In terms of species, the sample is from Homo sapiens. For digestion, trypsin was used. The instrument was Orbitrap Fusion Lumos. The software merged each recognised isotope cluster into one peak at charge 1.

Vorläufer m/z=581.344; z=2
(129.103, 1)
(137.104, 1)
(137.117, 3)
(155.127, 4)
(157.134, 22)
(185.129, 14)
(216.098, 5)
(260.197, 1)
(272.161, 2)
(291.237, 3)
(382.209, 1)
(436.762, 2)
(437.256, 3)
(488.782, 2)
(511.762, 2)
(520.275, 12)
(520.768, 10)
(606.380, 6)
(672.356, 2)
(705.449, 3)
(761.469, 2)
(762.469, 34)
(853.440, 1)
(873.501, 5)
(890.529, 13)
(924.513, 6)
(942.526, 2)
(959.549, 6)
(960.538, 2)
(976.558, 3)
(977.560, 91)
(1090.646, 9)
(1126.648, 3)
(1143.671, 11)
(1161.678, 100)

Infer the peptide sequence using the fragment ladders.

With a charge of 2+, the precursor at m/z 581.344 amounts to 1160.673 Da as a neutral molecule.

We read the y series from the C-terminus, starting from water plus a proton (19.018):
y1 155.127: +136.109 = K(+8.01)
y2 291.237: +136.110 = K(+8.01)
y 606.380: +315.143 = unidentified residues
y 705.449: +99.069 = V
y 762.469: +57.020 = G
y 890.529: +128.060 = Q
y 977.560: +87.031 = S
y 1090.646: +113.086 = L/I
Last y ion to whole peptide (MH+): 71.03 = A

We read the b series from the N-terminus, starting from a proton (1.007):
b2 185.129: +184.122 = a gap that fits A + L/I (order open)
b3 272.161: +87.032 = S

Result: ALSQGV[gap 315.143]K(+8.01)K(+8.01), incomplete where a mass is shown. L is written for L/I.

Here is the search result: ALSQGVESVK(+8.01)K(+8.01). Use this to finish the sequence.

315.143: ESV, 315.143 by calculation
Calculated mass 1160.674 Da; observed 1160.673 Da.

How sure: very strong, 99%
What each peak is: 1161.678 -> prec; 977.560 -> y9; 762.469 -> y7; 157.134 -> a2; 185.129 -> b2; 890.529 -> y8; 1090.646 -> y10; 606.380 -> y5; 959.549 -> y9-H2O; 216.098 -> internal SQ; 873.501 -> y8-NH3; 155.127 -> y1; 705.449 -> y6; 137.117 -> y1-H2O; 291.237 -> y2; 437.256 -> y8-NH3(2+); 272.161 -> b3; 436.762 -> y8-H2O(2+); 960.538 -> y9-NH3; 853.440 -> b9-H2O; 382.209 -> b4-H2O